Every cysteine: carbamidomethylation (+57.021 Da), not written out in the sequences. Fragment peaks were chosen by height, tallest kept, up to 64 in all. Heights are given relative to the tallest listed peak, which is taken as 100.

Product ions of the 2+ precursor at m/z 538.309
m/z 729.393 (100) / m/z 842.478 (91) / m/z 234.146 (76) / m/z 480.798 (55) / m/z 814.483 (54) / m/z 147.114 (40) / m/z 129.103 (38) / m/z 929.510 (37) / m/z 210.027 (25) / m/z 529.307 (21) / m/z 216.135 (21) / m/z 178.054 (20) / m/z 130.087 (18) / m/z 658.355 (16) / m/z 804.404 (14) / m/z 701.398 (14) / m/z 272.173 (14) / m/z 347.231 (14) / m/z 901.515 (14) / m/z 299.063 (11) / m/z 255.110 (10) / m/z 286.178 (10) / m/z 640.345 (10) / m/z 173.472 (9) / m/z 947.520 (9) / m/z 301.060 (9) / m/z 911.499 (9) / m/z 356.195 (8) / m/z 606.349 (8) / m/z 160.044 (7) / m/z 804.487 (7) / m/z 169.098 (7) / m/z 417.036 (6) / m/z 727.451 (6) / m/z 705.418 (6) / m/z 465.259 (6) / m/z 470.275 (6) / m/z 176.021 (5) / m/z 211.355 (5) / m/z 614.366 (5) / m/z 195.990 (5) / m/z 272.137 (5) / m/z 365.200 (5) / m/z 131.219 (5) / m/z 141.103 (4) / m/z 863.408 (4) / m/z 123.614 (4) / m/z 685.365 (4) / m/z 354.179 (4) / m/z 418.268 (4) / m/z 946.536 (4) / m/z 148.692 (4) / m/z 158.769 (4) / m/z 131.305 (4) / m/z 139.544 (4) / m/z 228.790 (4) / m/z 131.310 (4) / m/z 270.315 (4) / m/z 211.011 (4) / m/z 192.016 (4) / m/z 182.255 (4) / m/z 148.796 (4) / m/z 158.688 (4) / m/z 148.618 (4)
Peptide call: DRVVSTALSK, probability 99%
PTMs: none | Molecular formula: C45H82N14O16 | Share of listed intensity explained: 75% | Bonds covered: 8 of 9 | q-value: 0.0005 | Protein match: Threonine synthase (thrC, Q1PUL7) | Location: 119-128 | Taxon: Kuenenia stuttgartiensis | Measured neutral mass: 1074.603 Da | Order not fixed by the main ion series: S5-T6
Fragment assignments: y1-H2O+ at 129.103 | y1-NH3+ at 130.087 | y1+ at 147.114 | y2-H2O+ at 216.135 | y2+ at 234.146 | b2-NH3+ at 255.110 | b2+ at 272.137 | internal VVS at 286.178 | y3+ at 347.231 | b3-NH3+ at 354.179 | b7-H2O++ at 356.195 | b7++ at 365.200 | y4+ at 418.268 | b9++ at 465.259 | b4+ at 470.275 | y9++ at 480.798 | precursor-H2O++ at 529.307 | y6+ at 606.349 | b6-H2O+ at 640.345 | b6+ at 658.355 | a7+ at 701.398 | y7+ at 705.418 | b7+ at 729.393 | y8+ at 804.487 | a8+ at 814.483 | b8+ at 842.478 | a9+ at 901.515 | b9-H2O+ at 911.499 | b9+ at 929.510

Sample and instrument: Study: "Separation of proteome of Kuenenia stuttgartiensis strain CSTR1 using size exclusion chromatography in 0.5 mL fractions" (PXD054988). Biological source: Candidatus Kuenenia stuttgartensis. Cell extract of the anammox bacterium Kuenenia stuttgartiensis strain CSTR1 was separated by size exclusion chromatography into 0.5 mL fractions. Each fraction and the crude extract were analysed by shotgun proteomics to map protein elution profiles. Protease used: trypsin. The peptide ions were fragmented by HCD; the mass spectrometer was Orbitrap Fusion.